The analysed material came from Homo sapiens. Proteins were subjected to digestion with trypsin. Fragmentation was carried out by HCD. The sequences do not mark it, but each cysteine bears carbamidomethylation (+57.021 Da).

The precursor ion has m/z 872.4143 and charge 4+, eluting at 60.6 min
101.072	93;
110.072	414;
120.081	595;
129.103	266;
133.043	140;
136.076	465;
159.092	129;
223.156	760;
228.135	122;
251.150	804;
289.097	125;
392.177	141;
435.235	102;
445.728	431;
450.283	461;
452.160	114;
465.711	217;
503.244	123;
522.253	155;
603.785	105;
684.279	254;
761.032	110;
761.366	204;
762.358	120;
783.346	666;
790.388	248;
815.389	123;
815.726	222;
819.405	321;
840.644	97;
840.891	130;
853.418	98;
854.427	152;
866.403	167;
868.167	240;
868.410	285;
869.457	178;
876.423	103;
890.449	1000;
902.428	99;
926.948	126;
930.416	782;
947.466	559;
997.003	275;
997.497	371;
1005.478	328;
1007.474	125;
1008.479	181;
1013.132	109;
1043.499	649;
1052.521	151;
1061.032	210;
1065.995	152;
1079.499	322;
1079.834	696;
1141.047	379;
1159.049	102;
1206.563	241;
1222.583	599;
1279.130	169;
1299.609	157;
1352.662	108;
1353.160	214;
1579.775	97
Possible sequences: {"HISEGCVFIYCQVGEKPYWKDPNNDFRK": "almost certain"}
Modifications: only the fixed ones
Formula: C157H228N42O45S2
Theoretical neutral mass: 3485.6285 Da
Bonds covered: 15 of 27
Protein match: Thioredoxin domain-containing protein 17 (TXNDC17, Q9BRA2)
Protein positions: 59-86
Measured neutral mass: 3485.628 Da
Ions assigned: 450.283 -> y3, 890.449 -> y7, 445.728 -> y7(2+), 1005.478 -> y8, 503.244 -> y8(2+), 1579.775 -> y12, 790.388 -> y12(2+), 854.427 -> y13(2+), 947.466 -> y15(2+), 997.003 -> y16(2+), 1061.032 -> y17(2+), 1141.047 -> y18(2+), 761.032 -> y18(3+), 1222.583 -> y19(2+), 815.389 -> y19(3+), 1279.130 -> y20(2+), 1352.662 -> y21(2+), 1007.474 -> y24(3+), 1079.499 -> y26(3+), 251.150 -> b2, 684.279 -> b6, 783.346 -> b7, 392.177 -> b7(2+), 930.416 -> b8, 465.711 -> b8(2+), 1043.499 -> b9, 522.253 -> b9(2+), 1206.563 -> b10, 603.785 -> b10(2+), 866.403 -> b21(3+), 1013.132 -> b25(3+), 129.103 -> y1-H2O, 1052.521 -> y17-NH3(2+), 223.156 -> a2, 868.167 -> precursor-NH3(4+), 228.135 -> int. QV, 289.097 -> int. CQ, 452.160 -> int. YCQ, 101.072 -> imm. Q, 110.072 -> imm. H, 120.081 -> imm. F, 133.043 -> imm. C(cam), 136.076 -> imm. Y, 159.092 -> imm. W, 761.366 -> y18(3+) 13C, 815.726 -> y19(3+) 13C, 868.410 -> precursor-NH3(4+) 13C, 997.497 -> y16(2+) 13C, 1079.834 -> y26(3+) 13C, 1353.160 -> y21(2+) 13C